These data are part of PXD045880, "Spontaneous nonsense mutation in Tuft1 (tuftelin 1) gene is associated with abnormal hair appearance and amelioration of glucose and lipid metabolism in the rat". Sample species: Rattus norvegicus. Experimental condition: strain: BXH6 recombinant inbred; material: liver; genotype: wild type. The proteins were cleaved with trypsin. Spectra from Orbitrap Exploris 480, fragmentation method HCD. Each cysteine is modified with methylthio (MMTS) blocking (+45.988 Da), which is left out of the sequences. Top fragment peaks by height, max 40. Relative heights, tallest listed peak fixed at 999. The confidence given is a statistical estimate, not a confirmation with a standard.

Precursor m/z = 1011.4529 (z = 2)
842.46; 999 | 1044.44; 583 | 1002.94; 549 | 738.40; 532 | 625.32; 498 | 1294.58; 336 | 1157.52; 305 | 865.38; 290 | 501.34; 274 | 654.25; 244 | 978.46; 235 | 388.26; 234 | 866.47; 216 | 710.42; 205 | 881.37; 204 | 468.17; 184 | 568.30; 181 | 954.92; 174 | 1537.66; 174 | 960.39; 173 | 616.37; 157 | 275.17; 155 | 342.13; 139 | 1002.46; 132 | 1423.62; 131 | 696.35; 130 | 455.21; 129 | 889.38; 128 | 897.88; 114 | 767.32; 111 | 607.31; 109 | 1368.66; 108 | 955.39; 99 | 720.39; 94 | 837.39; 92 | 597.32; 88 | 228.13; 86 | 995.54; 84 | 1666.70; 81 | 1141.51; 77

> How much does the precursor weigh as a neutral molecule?
2020.891 Da, where the mass equals 2 times (m/z − 1.00728).

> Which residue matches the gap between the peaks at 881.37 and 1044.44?
The spacing comes out at 163.07. That corresponds to tyrosine (Y), residue mass 163.06.

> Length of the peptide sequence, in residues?
16 residues long.

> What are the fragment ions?
468.17: y(4), 654.25: y(5) +W, 767.32: y(6) +L, 881.37: y(7) +N, 1044.44: y(8) +Y, 1157.52: y(9) +I, 1294.58: y(10) +H, 1423.62: y(11) +E, 1537.66: y(12) +N, 1666.70: y(13) +E, 897.88: y(14)^2 +Q, 954.92: y(15)^2 +N, 228.13: b(2) +LN, 865.38: b(7), 978.46: b(8) +I, 1141.51: b(9) +Y, 1368.66: b(11) +NL, 889.38: y(14)-17^2, 837.39: a(7), 1002.46: precursor-18^2, 1002.94: precursor-17^2

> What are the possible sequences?
LNQENEHIYNLWCSGR
Estimated confidence: 0.99

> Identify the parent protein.
PAT complex subunit CCDC47 (Ccdc47, Q5U2X6), residues 197 to 212.

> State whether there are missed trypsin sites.
Count: 0.

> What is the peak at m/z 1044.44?
The peak at m/z 1044.44 belongs to y(8), i.e. the last 8 residues (YNLWCSGR), charge 1+.